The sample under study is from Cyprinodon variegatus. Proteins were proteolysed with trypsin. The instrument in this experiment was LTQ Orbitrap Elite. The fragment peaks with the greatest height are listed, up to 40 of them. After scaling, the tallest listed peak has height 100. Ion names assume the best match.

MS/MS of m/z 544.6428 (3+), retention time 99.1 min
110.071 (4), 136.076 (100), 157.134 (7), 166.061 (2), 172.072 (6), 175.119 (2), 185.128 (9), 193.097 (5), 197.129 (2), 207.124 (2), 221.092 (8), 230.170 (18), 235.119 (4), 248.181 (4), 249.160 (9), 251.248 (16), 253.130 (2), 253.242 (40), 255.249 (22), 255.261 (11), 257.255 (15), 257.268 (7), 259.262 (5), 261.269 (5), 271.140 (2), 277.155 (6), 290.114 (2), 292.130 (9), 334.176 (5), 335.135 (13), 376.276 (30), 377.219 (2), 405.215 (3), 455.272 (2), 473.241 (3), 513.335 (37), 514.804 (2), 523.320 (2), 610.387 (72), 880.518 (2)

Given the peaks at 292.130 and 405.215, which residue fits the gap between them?
The spacing comes out at 113.085. That corresponds to leucine or isoleucine (L/I), residue mass 113.084.

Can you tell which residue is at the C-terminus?
Lysine, written K.

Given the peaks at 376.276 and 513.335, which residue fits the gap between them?
Subtraction gives 137.059, which matches the residue mass of histidine (H) (137.059).

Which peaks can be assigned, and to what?
y1 +K[TMT6plex] 376.276, y2 +H 513.335, y3 +P 610.387, y6 +GNV 880.518, b3 +AGY 292.130, b4 +L 405.215, a4 377.219, internal-LA-CO 157.134, internal-GN 172.072, internal-LA 185.128, internal-GY-CO 193.097, internal-VP 197.129, internal-PH-CO 207.124, internal-GY 221.092, internal-PH 235.119, internal-YL-CO 249.160, internal-GNV 271.140, internal-YL 277.155, internal-GYL 334.176, internal-YGN 335.135, immonium H 110.071, immonium Y 136.076, intact tag 230.170

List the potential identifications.
AGYLALYGNVPHK[TMT6plex]
Certainty: 99%
Other contenders: none

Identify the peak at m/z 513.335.
That peak, m/z 513.335, is y2: the last 2 residues (HK), charge 1+.

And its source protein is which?
Cytochrome P450 family 8 subfamily B member 1, tandem duplicate 2 (A0A3Q2ECB1), residues 189 to 201.

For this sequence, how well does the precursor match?
The error is +1.9 ppm, given a calculated m/z of 544.6417.